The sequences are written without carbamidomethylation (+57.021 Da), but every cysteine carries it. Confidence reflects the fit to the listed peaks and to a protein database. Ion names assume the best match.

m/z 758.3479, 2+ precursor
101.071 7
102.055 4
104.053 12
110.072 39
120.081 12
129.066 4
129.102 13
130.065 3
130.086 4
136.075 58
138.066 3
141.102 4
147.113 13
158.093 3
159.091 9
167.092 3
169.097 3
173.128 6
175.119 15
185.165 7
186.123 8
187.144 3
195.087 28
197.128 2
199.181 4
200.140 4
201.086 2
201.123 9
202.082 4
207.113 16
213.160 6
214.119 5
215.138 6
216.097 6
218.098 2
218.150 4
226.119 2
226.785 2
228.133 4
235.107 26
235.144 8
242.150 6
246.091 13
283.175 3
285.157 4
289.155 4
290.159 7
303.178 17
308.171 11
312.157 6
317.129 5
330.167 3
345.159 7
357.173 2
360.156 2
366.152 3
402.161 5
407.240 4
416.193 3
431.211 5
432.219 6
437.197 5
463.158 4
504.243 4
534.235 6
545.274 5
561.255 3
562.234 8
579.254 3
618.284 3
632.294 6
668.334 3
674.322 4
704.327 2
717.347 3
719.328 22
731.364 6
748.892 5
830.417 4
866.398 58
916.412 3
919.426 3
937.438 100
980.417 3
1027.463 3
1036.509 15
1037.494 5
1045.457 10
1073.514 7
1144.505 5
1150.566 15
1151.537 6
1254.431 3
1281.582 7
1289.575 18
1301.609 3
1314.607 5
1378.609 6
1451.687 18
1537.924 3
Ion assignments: y1 +R 175.119, y3 +GA 303.178, y4 +E 432.219, y5 +E 561.255, y6 +A 632.294, y7 +S 719.328, y8 +F 866.398, y9 +A 937.438, y10 +V 1036.509, y11 +N 1150.566, y12 +M 1281.582, b2 +YA 235.107, b3 +M 366.152, b5 +NV 579.254, y1-NH3 158.093, y9-H2O 919.426, b4-NH3 463.158, b5-NH3 562.234, a2 207.113, int. GA-CO 101.071, int. GA 129.066, int. NV-CO 186.123, int. AE 201.086, int. NV 214.119, int. MN 246.091, int. NVA 285.157, int. AMN 317.129, int. MNV 345.159, int. AMNV 416.193, Imm-E 102.055, Imm-M 104.053, Imm-F 120.081, Imm-Y 136.075
Candidate: YAMNVAFSAEEGAR
Estimated probability: 99%
Modified residues: none
Chemical formula: C65H98N18O22S
Matched intensity: 54%
Backbone bonds with an ion: 11 of 13
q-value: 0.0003
Source protein: Matrilin-4 isoform X1 (matn4, A0AC58JRA4)
Protein positions: 120-133
Protein's organism: Danio rerio
Residues whose order the peaks leave open: Y1-A2, G12-A13

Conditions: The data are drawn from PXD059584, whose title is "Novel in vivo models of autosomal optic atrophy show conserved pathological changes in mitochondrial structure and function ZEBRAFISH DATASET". Organism(s): Danio rerio. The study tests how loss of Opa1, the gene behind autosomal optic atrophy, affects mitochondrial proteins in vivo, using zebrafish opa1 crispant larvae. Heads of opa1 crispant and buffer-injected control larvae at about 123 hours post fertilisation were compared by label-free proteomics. Sample conditions: material: larval heads. Protease: trypsin. Mass spectrometer used: Q Exactive. The peak lists were processed by MaxQuant, which moves fragments of known charge to their 1+ m/z.